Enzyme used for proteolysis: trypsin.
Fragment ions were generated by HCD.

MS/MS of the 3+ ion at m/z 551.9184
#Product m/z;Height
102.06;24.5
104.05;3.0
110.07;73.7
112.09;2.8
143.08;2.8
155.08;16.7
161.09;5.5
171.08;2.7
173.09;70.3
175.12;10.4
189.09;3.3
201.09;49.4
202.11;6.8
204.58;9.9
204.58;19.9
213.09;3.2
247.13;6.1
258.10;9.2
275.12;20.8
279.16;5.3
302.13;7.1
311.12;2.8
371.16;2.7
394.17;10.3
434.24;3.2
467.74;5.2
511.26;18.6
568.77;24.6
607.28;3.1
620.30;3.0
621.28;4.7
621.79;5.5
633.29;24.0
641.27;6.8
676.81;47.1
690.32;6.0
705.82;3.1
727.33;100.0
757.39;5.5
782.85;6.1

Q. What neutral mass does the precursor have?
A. By the relation M = (m/z − 1.00728) × 3, M is 1652.733 Da.

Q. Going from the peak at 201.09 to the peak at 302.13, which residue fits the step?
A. The residue matching the gap of 101.04 is threonine (T), residue mass 101.05.

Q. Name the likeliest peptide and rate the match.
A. AETSEDSASRGETTGR (0.99)

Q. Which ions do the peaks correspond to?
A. 175.12 y1, 434.24 y4, 620.30 y6, 467.74 y9^2, 511.26 y10^2, 568.77 y11^2, 633.29 y12^2, 676.81 y13^2, 727.33 y14^2, 201.09 b2, 302.13 b3, 782.85 y15-18^2, 371.16 b4-18, 173.09 a2, 161.09 internal TS-28, 171.08 internal TS-18, 189.09 internal TS, 102.06 Imm-E, 112.09 Imm-R-17

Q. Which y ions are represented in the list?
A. y1, y4, y6, y9, y10, y11, y12, y13 and y14.

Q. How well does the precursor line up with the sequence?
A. Error in ppm: +5.8 (calculated m/z 551.9152).